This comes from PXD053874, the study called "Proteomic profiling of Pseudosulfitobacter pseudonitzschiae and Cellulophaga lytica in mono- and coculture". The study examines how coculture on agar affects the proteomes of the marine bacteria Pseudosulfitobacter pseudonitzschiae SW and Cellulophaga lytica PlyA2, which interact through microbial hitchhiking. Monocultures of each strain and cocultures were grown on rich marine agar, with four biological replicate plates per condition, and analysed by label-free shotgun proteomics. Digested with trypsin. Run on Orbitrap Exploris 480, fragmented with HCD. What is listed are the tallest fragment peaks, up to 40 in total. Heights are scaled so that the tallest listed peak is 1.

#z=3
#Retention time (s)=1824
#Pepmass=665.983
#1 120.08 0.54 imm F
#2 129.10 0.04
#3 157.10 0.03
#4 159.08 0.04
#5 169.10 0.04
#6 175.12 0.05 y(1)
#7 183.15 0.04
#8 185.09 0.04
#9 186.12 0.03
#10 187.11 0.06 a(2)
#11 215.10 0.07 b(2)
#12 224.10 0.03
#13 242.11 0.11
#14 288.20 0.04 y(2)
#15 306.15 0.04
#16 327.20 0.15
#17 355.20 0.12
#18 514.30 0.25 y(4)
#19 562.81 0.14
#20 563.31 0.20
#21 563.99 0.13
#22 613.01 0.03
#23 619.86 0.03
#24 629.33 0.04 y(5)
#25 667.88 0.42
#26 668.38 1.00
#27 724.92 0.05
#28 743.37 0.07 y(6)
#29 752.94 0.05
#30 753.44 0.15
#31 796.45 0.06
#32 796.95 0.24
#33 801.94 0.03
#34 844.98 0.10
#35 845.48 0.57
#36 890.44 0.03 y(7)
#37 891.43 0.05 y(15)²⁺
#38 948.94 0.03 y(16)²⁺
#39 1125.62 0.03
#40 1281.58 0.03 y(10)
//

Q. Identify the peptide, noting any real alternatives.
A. VDSEGKVFDEFNDPELR
ID confidence: 99%

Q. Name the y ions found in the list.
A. y1, y2, y4, y5, y6, y7, y10, y15 and y16.